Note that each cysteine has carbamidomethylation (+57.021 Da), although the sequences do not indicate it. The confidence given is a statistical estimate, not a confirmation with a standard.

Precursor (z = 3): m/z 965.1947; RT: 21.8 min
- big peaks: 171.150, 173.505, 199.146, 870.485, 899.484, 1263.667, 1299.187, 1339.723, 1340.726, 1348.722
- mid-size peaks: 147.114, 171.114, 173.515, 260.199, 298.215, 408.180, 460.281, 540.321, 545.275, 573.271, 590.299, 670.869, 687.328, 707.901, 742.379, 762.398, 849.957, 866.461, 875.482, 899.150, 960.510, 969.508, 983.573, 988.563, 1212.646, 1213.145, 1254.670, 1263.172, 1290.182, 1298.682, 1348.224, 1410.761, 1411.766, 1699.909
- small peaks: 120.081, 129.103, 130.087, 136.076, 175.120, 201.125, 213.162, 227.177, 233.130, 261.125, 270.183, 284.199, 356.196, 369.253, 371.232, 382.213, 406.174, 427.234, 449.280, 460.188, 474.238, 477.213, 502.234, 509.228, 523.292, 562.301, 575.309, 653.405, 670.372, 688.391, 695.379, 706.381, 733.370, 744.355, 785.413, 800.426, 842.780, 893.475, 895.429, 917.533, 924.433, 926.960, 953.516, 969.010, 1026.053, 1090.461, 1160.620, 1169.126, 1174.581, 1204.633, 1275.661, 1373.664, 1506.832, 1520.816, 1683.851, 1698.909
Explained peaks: 147.114: y1 +K, 260.199: y2 +I, 460.281: y4 +AE, 575.309: y5 +D, 688.391: y6 +L, 917.533: y8 +TK, 1160.620: y10 +NE, 1698.909: y15, 849.957: y15++, 969.010: y17++ +HT, 1169.126: y21++, 1212.646: y22++ +S, 1263.172: y23++ +T, 1298.682: y24++ +A, 1348.224: y25++ +V, 899.150: y25+++, 199.146: b2 +VV, 298.215: b3 +V, 369.253: b4 +A, 1506.832: b15, 129.103: y1-H2O, 130.087: y1-NH3, 371.232: y3-H2O, 1290.182: y24-NH3++, 171.150: a2, 270.183: int. VVA, 899.484: y25+++ iso1, 969.508: y17++ iso1, 1213.145: y22++ iso1, 1263.667: y23++ iso1, 1299.187: y24++ iso1, 1348.722: y25++ iso1, 1699.909: y15 iso1
Best hit: VVVATSSSLLHTPVDLNNETKLDAEIK
Posterior probability: 99%
Other contenders: -
Modified residues: none; Formula: C126H213N33O44; Calculated mass: 2892.5444 Da; Backbone bonds with an ion: 15 of 26; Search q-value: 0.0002; Protein's organism: Saccharomyces cerevisiae; Order taken from the database: S7-L10, H11-T12, P13-D15, L16-N17, N18-E19, T20-K21, A24-E25

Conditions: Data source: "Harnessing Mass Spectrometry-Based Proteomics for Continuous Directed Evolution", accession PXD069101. Species sampled: Saccharomyces cerevisiae. Experimental condition: method: nano C18 LC, Orbitrap Fusion DDA, label-free. Digestion protease: trypsin. Fragmented by HCD.